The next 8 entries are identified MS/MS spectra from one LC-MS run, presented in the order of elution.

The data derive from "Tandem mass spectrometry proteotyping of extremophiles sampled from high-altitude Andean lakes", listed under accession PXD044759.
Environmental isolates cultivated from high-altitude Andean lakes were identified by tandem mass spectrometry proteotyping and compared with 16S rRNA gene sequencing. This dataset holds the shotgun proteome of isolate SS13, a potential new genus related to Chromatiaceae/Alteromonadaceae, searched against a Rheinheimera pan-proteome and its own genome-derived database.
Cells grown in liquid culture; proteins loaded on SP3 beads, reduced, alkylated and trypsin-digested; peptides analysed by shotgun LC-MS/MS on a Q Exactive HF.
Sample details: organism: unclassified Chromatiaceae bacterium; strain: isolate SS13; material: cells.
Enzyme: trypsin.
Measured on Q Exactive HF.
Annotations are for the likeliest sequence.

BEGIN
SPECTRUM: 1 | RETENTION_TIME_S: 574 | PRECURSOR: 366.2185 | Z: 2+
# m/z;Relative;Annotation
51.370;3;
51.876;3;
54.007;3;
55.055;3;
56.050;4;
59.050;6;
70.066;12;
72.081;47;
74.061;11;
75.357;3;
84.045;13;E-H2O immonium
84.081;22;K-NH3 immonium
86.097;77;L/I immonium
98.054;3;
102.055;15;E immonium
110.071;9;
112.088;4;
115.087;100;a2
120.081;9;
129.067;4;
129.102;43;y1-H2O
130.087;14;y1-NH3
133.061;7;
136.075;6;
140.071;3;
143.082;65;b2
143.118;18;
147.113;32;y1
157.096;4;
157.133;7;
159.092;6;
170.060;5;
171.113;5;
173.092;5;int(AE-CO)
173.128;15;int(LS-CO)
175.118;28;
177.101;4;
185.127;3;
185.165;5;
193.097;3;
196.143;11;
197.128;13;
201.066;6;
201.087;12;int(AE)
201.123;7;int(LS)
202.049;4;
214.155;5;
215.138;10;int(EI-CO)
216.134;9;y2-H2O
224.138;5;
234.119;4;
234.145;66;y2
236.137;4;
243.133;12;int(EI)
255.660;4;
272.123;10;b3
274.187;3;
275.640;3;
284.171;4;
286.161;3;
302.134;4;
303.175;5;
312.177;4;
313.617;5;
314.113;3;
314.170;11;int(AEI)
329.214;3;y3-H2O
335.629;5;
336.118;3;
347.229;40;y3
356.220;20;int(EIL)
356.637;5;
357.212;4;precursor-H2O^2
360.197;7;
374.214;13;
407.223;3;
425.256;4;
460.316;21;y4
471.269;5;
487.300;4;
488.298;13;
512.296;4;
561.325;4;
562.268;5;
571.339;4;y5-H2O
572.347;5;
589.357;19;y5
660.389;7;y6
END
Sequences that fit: {"AAEILSK": "confident"}
Formula: C32H58N8O11

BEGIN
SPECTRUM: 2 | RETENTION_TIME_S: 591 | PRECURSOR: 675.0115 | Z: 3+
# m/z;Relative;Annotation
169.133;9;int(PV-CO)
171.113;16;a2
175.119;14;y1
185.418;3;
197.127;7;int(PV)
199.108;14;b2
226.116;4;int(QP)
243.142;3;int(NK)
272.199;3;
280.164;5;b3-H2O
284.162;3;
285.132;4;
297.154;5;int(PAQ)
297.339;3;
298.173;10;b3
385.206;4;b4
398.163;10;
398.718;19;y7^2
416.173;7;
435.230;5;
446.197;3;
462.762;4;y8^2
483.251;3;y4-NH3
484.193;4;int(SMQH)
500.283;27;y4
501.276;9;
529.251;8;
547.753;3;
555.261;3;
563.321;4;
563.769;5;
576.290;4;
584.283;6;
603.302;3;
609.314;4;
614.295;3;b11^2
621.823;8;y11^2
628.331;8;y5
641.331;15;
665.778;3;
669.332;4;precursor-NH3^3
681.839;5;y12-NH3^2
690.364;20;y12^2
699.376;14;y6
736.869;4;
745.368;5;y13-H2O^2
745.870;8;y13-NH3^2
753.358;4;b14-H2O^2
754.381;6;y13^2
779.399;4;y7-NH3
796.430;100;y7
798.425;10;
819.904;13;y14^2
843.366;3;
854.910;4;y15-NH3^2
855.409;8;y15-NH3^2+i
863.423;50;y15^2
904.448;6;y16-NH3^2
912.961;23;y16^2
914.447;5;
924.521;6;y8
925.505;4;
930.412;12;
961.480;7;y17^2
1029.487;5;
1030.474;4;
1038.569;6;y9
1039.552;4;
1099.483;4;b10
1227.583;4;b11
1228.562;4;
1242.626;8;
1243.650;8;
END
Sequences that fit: {"TPVSMQHGFNKPAQPVER": "confident"}
Formula: C88H139N27O26S

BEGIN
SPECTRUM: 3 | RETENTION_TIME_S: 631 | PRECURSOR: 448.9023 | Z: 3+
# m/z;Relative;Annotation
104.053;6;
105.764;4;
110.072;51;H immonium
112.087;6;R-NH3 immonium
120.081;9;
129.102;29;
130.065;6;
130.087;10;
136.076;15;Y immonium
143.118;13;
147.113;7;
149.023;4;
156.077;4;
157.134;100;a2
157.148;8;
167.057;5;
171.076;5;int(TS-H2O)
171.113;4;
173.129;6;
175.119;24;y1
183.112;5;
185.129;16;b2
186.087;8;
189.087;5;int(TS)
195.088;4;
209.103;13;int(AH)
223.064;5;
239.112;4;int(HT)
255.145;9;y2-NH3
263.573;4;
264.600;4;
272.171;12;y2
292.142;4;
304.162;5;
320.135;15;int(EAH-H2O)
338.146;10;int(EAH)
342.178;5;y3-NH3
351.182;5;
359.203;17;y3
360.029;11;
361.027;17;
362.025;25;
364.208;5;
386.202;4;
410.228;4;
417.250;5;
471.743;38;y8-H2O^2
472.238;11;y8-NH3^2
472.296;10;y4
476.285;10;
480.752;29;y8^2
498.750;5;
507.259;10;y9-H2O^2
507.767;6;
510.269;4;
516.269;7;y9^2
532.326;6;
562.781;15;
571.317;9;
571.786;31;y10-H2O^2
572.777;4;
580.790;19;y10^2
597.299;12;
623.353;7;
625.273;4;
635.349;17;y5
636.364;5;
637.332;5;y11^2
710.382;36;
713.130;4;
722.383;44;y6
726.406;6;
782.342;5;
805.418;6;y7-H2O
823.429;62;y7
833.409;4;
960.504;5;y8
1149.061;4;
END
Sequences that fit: {"AIEAHTSYLSPR": "confident"}
Formula: C59H93N17O19

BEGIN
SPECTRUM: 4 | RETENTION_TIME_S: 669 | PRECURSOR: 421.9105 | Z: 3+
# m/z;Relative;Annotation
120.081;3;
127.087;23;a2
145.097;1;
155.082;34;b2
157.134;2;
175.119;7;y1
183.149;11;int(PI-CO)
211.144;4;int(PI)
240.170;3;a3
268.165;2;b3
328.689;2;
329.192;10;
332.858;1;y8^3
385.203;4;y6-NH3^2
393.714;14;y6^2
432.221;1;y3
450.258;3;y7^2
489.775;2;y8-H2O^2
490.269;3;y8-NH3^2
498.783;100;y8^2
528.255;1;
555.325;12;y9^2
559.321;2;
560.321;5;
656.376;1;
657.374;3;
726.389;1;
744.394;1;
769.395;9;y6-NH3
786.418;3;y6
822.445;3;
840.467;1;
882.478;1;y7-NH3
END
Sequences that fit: {"GPIPLPTRQER": "confident"}
Formula: C55H94N18O16

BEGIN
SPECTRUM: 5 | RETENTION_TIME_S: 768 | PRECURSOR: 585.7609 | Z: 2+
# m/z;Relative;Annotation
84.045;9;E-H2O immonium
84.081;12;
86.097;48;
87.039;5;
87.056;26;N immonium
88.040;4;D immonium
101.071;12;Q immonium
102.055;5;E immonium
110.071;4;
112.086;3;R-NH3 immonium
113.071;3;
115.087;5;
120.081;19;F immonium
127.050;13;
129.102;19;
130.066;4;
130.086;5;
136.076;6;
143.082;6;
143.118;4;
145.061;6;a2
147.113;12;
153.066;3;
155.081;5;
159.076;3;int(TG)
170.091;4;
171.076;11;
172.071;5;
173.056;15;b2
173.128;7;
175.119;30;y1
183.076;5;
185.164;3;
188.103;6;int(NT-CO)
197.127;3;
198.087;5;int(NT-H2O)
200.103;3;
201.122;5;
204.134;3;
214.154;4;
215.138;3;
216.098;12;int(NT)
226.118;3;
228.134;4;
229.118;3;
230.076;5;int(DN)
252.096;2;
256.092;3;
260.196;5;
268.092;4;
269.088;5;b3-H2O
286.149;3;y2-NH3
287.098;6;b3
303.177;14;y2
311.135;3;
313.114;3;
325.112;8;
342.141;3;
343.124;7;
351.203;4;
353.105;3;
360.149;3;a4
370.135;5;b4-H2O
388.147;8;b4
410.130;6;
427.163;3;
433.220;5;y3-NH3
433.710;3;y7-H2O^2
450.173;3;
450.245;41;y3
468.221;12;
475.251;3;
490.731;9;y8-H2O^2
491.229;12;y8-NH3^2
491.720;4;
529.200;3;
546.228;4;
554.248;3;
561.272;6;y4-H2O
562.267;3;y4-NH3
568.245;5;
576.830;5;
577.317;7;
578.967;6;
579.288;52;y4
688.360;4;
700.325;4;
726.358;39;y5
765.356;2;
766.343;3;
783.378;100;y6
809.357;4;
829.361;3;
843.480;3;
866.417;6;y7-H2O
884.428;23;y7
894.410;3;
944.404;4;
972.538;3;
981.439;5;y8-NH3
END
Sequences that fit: {"GDNTGFEFQR": "confident"}
Formula: C50H71N15O18

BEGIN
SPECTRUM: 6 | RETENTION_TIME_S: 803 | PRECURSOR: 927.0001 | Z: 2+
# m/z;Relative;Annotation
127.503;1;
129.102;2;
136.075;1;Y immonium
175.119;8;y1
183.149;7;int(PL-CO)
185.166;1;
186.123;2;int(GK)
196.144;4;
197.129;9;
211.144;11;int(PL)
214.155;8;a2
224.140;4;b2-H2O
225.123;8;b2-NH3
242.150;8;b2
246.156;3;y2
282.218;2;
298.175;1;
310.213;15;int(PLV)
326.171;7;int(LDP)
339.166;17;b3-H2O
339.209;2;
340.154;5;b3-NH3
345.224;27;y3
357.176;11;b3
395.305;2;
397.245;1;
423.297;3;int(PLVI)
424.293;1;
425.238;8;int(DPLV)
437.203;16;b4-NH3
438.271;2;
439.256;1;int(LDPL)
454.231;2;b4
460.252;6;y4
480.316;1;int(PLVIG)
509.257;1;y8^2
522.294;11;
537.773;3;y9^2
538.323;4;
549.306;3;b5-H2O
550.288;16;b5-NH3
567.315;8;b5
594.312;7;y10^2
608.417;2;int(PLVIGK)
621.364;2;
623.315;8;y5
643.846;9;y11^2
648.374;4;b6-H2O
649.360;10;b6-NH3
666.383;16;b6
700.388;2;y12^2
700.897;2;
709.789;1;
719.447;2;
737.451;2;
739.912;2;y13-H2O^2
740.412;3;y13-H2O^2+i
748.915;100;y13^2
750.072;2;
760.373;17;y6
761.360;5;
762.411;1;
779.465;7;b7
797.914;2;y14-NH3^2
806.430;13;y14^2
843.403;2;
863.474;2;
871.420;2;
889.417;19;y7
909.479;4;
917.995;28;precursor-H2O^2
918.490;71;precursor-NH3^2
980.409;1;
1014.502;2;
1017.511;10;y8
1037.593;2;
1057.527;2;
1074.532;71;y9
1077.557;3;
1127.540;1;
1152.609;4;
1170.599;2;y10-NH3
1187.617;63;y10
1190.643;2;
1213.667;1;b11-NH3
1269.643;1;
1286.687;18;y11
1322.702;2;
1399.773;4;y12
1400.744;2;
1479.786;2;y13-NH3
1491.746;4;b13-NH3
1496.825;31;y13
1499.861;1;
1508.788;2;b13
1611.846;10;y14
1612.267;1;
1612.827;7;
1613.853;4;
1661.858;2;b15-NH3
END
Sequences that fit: {"QLDPLVIGKEHYDVAR": "confident"}
Formula: C83H133N23O25

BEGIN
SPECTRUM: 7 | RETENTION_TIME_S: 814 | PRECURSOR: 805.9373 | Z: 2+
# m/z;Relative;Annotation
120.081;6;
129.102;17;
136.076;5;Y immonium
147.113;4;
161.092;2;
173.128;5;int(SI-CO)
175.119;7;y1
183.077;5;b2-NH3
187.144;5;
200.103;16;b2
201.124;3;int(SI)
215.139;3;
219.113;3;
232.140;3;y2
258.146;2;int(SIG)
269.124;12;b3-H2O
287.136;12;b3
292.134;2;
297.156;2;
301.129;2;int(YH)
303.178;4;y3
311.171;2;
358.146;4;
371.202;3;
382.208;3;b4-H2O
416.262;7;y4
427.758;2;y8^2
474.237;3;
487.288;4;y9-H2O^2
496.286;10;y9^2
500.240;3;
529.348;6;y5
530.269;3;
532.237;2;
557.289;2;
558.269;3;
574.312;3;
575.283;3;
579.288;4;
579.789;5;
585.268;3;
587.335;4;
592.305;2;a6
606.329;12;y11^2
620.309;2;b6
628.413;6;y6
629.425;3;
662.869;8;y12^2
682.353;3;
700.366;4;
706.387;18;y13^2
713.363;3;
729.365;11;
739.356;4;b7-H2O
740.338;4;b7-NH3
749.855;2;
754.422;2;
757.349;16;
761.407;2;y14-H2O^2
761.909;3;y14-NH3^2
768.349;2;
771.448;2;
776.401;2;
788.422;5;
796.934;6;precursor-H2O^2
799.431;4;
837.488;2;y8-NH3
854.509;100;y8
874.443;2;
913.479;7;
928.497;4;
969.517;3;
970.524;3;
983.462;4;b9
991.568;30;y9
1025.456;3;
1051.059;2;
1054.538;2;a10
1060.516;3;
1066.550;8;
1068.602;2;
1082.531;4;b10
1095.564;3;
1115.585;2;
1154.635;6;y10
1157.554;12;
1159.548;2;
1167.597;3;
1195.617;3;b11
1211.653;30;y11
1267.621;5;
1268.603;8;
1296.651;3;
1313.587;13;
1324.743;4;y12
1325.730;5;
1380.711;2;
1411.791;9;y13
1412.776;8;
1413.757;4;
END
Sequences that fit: {"AQSIGYHPEVILAGR": "confident"}
Formula: C72H115N21O21

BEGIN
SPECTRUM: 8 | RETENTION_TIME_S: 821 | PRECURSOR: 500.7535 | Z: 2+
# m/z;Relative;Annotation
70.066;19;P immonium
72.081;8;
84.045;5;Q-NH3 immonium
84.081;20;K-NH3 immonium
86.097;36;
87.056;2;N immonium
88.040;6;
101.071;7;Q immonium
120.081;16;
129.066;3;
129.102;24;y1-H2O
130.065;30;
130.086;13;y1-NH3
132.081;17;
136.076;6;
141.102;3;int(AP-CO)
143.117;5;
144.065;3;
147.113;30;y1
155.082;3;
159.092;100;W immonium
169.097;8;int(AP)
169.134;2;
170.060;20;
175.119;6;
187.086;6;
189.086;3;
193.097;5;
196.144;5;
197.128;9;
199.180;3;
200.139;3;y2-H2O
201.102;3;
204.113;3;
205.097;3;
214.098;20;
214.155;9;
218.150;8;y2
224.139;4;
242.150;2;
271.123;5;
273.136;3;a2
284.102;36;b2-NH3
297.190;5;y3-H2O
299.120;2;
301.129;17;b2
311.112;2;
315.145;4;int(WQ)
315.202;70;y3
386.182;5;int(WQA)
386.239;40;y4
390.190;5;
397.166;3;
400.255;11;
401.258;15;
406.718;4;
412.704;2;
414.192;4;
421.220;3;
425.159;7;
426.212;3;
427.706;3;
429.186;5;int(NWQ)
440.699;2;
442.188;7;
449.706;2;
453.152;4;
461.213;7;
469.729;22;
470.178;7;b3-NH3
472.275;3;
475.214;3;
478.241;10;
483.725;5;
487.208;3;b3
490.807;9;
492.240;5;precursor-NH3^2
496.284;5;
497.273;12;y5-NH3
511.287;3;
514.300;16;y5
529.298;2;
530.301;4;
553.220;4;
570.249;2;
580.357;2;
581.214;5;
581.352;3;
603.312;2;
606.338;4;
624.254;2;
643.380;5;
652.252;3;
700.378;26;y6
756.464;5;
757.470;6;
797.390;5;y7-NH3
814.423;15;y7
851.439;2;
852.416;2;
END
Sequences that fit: {"WNWQAPAK": "confident"}
Formula: C48H65N13O11